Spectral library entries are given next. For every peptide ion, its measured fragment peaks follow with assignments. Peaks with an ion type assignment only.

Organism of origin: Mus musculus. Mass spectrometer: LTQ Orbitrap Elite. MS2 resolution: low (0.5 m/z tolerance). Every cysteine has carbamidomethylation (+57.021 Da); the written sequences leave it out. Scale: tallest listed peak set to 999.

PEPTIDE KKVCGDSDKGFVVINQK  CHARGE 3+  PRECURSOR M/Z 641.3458
502.51=142 y4
509.82=282 b9++
598.82=672 y16+++
601.24=999 y5
618.15=590 y11++
688.42=177 b6
700.53=445 y6
710.83=240 b13++
783.89=220 y14++
833.52=541 y15++
847.72=120 y7
890.41=242 b8
904.58=410 y8
905.64=142 y8 13C
Conf.: 99%

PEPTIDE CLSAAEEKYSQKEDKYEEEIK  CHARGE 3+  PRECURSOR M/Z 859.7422
260.19=214 y2
810.61=545 y6
820.42=397 b14++
844.87=384 y13++
909.15=457 y14++
938.55=711 y7
939.39=265 y7 13C
973.50=251 y15++
1036.40=475 y8-NH3
1038.37=775 y16++
1053.48=256 y8
1073.53=739 y17++
1109.29=999 y18++
1152.34=415 y19++
1159.47=348 b19++
1182.72=245 y9
1216.02=281 b20++
Conf.: 99%

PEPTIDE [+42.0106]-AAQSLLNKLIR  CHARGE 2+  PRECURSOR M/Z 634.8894
313.12=999 b3
740.48=900 b7
964.72=436 b9-NH3
Conf.: 90%